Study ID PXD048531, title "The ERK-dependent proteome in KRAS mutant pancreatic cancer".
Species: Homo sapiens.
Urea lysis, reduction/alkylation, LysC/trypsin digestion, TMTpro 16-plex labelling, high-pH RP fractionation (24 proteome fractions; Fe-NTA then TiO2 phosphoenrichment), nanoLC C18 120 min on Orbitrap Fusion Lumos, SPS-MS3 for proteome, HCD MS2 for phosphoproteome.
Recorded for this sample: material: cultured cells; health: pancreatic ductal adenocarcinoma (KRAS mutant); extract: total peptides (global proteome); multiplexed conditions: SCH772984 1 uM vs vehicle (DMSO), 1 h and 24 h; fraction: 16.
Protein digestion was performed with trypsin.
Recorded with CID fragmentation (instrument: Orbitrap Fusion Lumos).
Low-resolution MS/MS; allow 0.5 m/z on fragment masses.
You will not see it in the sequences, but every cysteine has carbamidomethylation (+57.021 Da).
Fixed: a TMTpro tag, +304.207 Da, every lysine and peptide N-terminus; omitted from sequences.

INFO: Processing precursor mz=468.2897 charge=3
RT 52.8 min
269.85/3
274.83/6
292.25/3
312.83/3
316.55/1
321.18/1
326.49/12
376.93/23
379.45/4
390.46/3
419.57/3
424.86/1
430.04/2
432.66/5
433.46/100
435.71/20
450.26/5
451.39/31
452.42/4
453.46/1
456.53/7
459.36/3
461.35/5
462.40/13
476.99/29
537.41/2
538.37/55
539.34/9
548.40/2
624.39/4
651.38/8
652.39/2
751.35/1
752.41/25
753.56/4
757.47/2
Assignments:
y1	451.39
y2	538.37
y2++	269.85
y3	651.38
y3++	326.49
y4++	390.46
b2	461.35
b3	624.39
b4	752.41
b4++	376.93
b5++	433.46
b6++	476.99
prec-H2O+++	462.40
y1 iso1	452.42
y2 iso1	539.34
y3 iso1	652.39
b4 iso1	753.56
Candidate: GVYQISK [98%]
Modifications: only the fixed ones | Calculated mass: 1401.8477 Da | Share of listed intensity explained: 82% | Bond coverage: 5 of 6 | Precursor neutral mass: 1401.847 Da | Order not shown by the fragments: G1-V2